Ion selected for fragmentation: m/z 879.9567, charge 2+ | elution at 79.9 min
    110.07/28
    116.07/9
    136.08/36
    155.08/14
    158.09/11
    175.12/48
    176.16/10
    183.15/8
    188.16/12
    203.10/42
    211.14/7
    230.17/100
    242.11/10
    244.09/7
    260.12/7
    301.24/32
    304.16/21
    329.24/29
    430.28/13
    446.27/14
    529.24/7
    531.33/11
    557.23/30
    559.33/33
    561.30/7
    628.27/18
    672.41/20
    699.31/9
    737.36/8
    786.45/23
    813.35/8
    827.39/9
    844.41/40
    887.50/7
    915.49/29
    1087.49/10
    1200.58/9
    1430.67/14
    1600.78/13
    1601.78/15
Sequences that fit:
1. (+229.16)-VTELNEPLSNEER, 0.99
Molecular formula: C71[13C]4H124N19[15N]O28 | Calculated monoisotopic mass: 1757.8998 Da | Precursor mass error: -0.6 ppm | Backbone bonds with an ion: 8 of 12 | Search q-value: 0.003 | Organism: Homo sapiens | Specificity: one end was not made by the enzyme | Order not fixed by the main ion series: P7-E11
Peak assignments: y1-NH3 at 158.09 | y1 at 175.12 | internal PL-CO at 183.15 | internal PL at 211.14 | whole tag at 230.17 | internal NE at 244.09 | a1 at 301.24 | y2 at 304.16 | b1 at 329.24 | b2 at 430.28 | y4-H2O at 529.24 | a3 at 531.33 | b3 at 559.33 | b4 at 672.41 | b5 at 786.45 | y7-NH3 at 827.39 | y7 at 844.41 | a6 at 887.50 | b6 at 915.49 | y9 at 1087.49 | y10 at 1200.58 | y12 at 1430.67

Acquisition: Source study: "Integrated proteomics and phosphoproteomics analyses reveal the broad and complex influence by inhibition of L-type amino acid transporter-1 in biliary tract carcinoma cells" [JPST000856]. The biological source of the sample is Homo sapiens. Recorded for this sample: strain: KKU-100; material: biliary tract cancer cells; extract: whole proteome. Proteins were proteolysed with trypsin. MS instrument: Q Exactive.